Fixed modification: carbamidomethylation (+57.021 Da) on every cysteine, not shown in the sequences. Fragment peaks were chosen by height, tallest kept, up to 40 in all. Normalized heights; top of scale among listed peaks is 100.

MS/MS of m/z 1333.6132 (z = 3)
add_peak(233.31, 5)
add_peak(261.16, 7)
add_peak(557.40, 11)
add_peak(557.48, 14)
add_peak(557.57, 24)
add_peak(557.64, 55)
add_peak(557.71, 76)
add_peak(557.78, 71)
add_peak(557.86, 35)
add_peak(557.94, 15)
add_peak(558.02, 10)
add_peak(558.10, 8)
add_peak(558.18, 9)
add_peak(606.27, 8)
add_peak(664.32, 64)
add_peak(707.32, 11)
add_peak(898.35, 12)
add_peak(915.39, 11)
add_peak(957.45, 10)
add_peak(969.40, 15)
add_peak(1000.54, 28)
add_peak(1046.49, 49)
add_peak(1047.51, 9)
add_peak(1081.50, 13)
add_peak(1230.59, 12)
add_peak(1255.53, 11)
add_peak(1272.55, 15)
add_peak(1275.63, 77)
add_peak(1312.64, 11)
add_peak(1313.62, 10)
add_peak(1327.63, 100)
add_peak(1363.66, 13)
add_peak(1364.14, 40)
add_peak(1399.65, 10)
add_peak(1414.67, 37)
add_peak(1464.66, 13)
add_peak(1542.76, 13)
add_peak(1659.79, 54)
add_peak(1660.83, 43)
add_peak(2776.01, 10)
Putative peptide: NVQQDNSEAGTQPQVQTDAQQTSQSPPSPELTSEENK isolated at M+1
Conf.: likely
Other possibilities: -
Interpreted peaks:
y2 +NK 261.16
y5 +SEE 606.27
y6 +T 707.32
y9 +PEL 1046.49
y11 +PS 1230.59
y12 +P 1327.63
y12²⁺ 664.32
y13 +S 1414.67
b8 915.39
b12 1272.55
b8-NH3 898.35
b9-NH3 969.40

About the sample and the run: Sample from Homo sapiens. Conditions of this sample: strain: NB4; material: cells; medium: RPMI-1640; method: label-free nanoLC-MS/MS, Q Exactive, Top10 HCD. The protease here was trypsin. Fragmentation: HCD.